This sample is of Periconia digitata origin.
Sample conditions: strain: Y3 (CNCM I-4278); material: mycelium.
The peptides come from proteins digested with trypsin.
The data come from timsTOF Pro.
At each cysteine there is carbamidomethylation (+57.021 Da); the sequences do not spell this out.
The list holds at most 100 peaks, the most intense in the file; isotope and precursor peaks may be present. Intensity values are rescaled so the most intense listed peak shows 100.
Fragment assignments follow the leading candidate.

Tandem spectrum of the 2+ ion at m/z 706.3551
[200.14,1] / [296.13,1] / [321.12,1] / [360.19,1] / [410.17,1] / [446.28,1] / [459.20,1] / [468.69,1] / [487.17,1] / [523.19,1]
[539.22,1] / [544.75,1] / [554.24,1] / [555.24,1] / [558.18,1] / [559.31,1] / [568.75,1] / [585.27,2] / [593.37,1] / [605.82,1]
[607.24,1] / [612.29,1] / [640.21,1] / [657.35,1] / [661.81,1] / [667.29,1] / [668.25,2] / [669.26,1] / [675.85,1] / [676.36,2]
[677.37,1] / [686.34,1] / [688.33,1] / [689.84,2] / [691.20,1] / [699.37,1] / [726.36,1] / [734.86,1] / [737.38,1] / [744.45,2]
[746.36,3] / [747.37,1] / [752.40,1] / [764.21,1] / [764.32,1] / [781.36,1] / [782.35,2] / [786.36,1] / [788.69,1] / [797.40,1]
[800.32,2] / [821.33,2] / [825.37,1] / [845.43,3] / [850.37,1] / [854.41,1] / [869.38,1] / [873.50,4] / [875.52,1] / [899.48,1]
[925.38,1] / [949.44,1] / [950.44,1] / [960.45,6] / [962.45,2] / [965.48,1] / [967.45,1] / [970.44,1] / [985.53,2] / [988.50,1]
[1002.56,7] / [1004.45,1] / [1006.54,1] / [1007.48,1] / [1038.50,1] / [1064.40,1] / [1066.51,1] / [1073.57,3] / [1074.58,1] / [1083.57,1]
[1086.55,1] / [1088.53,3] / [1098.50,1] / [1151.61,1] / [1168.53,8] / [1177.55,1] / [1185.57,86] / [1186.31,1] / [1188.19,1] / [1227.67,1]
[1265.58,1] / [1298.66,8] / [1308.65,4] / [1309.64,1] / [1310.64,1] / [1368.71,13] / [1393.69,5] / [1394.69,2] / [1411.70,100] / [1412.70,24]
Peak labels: -
Ranked matches: none found